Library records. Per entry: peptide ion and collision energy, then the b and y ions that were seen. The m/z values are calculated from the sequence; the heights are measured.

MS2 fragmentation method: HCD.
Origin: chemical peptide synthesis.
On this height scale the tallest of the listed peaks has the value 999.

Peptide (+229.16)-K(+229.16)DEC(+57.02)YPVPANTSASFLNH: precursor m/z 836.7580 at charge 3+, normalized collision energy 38
577.80 (int. 999) = b5++
675.86 (int. 839) = b7++
156.08 (int. 609) = y1+
496.27 (int. 599) = b4++
626.33 (int. 460) = b6++
351.73 (int. 320) = b2++
270.12 (int. 290) = y2+
1154.59 (int. 240) = b5+
416.25 (int. 190) = b3++
1350.71 (int. 190) = b7+
702.46 (int. 180) = b2+
759.90 (int. 130) = b9++
991.53 (int. 130) = b4+
383.20 (int. 100) = y3+
816.93 (int. 100) = b10++
530.27 (int. 80) = y4+
617.30 (int. 80) = y5+
831.50 (int. 80) = b3+
1158.55 (int. 80) = y11+
587.43 (int. 60) = b1+
775.37 (int. 40) = y7+
1251.64 (int. 40) = b6+
688.34 (int. 30) = y6+
867.45 (int. 30) = b11++
1061.50 (int. 30) = y10+
910.97 (int. 20) = b12++
946.48 (int. 20) = b13++

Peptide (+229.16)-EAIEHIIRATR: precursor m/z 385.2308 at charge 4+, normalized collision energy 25
433.77 (int. 999) = y7++
430.25 (int. 799) = b2+
498.29 (int. 779) = y8++
365.24 (int. 569) = y6++
543.33 (int. 410) = b3+
289.52 (int. 370) = y7+++
672.38 (int. 250) = b4+
308.70 (int. 180) = y5++
359.21 (int. 180) = b1+
405.22 (int. 130) = b5++
332.53 (int. 60) = y8+++
175.12 (int. 50) = y1+
554.83 (int. 50) = y9++
590.35 (int. 50) = y10++
347.20 (int. 40) = y3+
370.22 (int. 30) = y9+++
393.90 (int. 20) = y10+++
461.76 (int. 20) = b6++
252.16 (int. 10) = y4++
276.17 (int. 10) = y2+
397.91 (int. 10) = b8+++
616.39 (int. 10) = y5+
809.44 (int. 10) = b5+

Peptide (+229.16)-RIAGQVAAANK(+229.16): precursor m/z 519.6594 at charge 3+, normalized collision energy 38
463.29 (int. 999) = b7++
490.32 (int. 839) = y2+
632.39 (int. 809) = y4+
378.24 (int. 799) = b5++
561.36 (int. 799) = y3+
376.28 (int. 659) = y1+
427.77 (int. 659) = b6++
498.81 (int. 569) = b8++
703.43 (int. 460) = y5+
755.47 (int. 340) = b5+
591.35 (int. 150) = b10++
854.54 (int. 140) = b6+
314.21 (int. 130) = b4++
925.58 (int. 130) = b7+
534.33 (int. 110) = b9++
996.62 (int. 110) = b8+
627.41 (int. 100) = b4+

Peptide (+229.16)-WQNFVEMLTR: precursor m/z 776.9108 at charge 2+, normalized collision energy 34
175.12 (int. 999) = y1+
416.25 (int. 666) = b1+
520.29 (int. 666) = y4+
1033.53 (int. 666) = b6+
1137.57 (int. 666) = y9+
544.31 (int. 333) = b2+
805.42 (int. 333) = b4+
904.49 (int. 333) = b5+
1164.57 (int. 333) = b7+

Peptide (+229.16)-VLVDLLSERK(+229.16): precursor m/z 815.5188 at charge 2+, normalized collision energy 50
329.24 (int. 999) = b1+
656.42 (int. 789) = b4+
376.28 (int. 490) = y1+
442.32 (int. 440) = b2+
974.62 (int. 180) = y6+
532.38 (int. 130) = y2+
769.50 (int. 120) = b5+
541.39 (int. 110) = b3+
487.81 (int. 30) = y6++
882.59 (int. 30) = b6+
1301.80 (int. 30) = y9+
661.42 (int. 20) = y3+
861.54 (int. 20) = y5+

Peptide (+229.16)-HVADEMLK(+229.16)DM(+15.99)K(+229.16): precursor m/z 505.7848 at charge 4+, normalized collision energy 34
367.23 (int. 999) = b1+
466.30 (int. 899) = b2+
391.21 (int. 789) = b5++
498.30 (int. 749) = y4++
554.84 (int. 659) = y5++
326.68 (int. 649) = b4++
781.40 (int. 370) = b5+
620.36 (int. 320) = y6++
742.40 (int. 310) = y8++
652.36 (int. 280) = b4+
376.28 (int. 240) = y1+
233.65 (int. 220) = b2++
638.34 (int. 190) = y3+
537.33 (int. 180) = b3+
684.89 (int. 170) = y7++
456.73 (int. 150) = b6++
269.17 (int. 140) = b3++
912.44 (int. 140) = b6+
777.92 (int. 90) = y9++
184.12 (int. 80) = b1++
691.90 (int. 70) = b8++
370.23 (int. 60) = y5+++
499.94 (int. 50) = b9+++
461.60 (int. 40) = b8+++
319.67 (int. 30) = y3++
413.91 (int. 20) = y6+++
456.93 (int. 20) = y7+++
513.27 (int. 20) = b7++
749.41 (int. 20) = b9++
262.16 (int. 10) = y2++